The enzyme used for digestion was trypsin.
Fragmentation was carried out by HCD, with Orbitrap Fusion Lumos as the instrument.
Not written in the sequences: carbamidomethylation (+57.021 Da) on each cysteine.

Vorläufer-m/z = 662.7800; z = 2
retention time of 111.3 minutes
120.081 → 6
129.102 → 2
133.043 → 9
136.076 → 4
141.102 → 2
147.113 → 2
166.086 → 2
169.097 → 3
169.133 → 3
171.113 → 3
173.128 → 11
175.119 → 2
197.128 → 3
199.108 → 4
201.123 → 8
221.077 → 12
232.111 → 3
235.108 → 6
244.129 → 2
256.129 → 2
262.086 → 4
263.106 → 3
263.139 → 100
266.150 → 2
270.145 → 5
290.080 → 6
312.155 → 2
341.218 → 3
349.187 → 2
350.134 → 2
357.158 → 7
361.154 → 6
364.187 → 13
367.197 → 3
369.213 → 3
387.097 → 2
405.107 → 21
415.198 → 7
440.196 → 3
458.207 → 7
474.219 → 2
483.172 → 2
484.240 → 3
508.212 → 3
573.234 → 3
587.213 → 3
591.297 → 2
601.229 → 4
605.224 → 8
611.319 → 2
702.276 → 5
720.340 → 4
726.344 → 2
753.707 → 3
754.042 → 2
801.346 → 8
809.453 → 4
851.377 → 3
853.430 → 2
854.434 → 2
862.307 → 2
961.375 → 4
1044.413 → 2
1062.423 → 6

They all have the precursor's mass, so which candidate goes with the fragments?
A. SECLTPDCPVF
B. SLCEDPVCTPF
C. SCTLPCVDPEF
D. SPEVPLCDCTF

SLCEDPVCTPF, choice B. Ion types: b and y; matched: 1 for A, 11 for B, 1 for C and 1 for D.

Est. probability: 99%
Peak assignments: 120.081 immonium F; 133.043 immonium C(cam); 166.086 y(1); 169.133 PV-CO internal; 171.113 TP-CO internal; 173.128 a(2); 197.128 PV internal; 199.108 TP internal; 201.123 b(2); 262.086 CT internal; 263.139 y(2); 290.080 CE internal; 312.155 DPV internal; 357.158 PVC internal; 361.154 b(3); 364.187 y(3); 387.097 CED-H2O internal; 405.107 CED internal; 458.207 PVCT internal; 587.213 b(5)-H2O; 605.224 b(5); 702.276 b(6); 720.340 y(6); 801.346 b(7); 961.375 b(8); 1044.413 b(9)-H2O; 1062.423 b(9)